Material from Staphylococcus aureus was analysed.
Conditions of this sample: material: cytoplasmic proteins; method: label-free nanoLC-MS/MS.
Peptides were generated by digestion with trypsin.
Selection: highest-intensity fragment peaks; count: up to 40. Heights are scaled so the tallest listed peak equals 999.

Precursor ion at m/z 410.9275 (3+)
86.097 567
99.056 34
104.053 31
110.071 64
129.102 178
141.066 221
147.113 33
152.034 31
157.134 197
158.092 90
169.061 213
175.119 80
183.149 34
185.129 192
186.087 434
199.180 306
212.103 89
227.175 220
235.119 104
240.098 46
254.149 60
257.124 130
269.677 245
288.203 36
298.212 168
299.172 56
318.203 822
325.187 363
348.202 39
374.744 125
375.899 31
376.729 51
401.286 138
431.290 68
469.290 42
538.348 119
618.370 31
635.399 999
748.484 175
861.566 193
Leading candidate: ANAILLPHIIR
Confidence in the match: 99%
Mods: none; Calculated monoisotopic mass: 1229.7608 Da; Precursor error: -0.1 ppm; Matched intensity: 83%; Backbone bonds with an ion: 9 of 10; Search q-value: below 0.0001
Peak identities:
175.119	y1
288.203	y2
401.286	y3
538.348	y4
269.677	y4²⁺
635.399	y5
318.203	y5²⁺
748.484	y6
374.744	y6²⁺
861.566	y7
431.290	y7²⁺
186.087	b2
257.124	b3
618.370	y5-NH3
169.061	b2-NH3
240.098	b3-NH3
158.092	a2
157.134	int(AI-CO)
185.129	int(AI)
199.180	int(IL-CO)
227.175	int(IL)
235.119	int(PH)
298.212	int(AIL)
299.172	int(NAI)
348.202	int(LPH)
86.097	imm. L/I
110.071	imm. H